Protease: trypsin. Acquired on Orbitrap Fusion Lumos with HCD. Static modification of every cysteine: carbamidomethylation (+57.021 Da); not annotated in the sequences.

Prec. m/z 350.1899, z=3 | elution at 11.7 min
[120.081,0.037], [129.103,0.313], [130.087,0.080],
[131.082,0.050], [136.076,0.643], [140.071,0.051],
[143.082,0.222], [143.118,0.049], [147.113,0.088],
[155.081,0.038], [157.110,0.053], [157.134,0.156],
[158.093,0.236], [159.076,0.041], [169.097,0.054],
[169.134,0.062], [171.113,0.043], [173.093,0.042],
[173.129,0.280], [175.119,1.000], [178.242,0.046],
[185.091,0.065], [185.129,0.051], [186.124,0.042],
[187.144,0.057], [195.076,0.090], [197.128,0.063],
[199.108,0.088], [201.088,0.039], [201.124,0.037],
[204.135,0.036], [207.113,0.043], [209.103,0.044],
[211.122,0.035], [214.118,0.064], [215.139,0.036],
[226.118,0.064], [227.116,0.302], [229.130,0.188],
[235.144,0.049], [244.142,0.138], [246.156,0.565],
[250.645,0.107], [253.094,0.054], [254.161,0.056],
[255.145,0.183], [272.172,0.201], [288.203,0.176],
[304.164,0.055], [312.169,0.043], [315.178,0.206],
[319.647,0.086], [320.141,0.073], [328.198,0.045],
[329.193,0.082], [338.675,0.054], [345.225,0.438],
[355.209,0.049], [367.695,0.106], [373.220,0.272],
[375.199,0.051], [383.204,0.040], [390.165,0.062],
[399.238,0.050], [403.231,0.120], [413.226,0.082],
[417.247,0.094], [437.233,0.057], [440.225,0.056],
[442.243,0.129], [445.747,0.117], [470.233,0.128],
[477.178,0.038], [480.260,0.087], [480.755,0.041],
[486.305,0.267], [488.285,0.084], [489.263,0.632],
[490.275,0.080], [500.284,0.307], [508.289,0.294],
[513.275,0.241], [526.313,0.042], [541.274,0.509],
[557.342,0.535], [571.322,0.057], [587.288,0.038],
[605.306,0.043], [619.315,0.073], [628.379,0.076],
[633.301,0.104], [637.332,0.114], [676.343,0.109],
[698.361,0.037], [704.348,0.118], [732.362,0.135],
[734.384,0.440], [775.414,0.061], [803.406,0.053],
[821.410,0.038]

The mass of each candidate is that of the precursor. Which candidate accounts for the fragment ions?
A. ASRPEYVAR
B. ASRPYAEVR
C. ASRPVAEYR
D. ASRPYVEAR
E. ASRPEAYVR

A: ASRPEYVAR. Per candidate, the matched b and y ions number 14 for A, 10 for B, 9 for C, 12 for D and 11 for E.

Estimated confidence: 99%
Explained peaks: 131.082 (a2); 136.076 (imm Y); 143.118 (internal-VA-CO); 157.110 (y1-H2O); 158.093 (b3++); 159.076 (b2); 171.113 (internal-VA); 175.119 (y1); 229.130 (y2-NH3); 244.142 (internal-SR); 246.156 (y2); 254.161 (internal-RP); 315.178 (b3); 328.198 (y3-NH3); 345.225 (y3); 367.695 (y6++); 383.204 (internal-RPE); 390.165 (internal-PEY); 437.233 (y7-NH3++); 445.747 (y7++); 470.233 (internal-SRPE); 480.260 (y8-H2O++); 489.263 (y8++); 490.275 (y4-H2O); 508.289 (y4); 541.274 (b5); 619.315 (y5-H2O); 637.332 (y5); 734.384 (y6); 775.414 (a7); 803.406 (b7)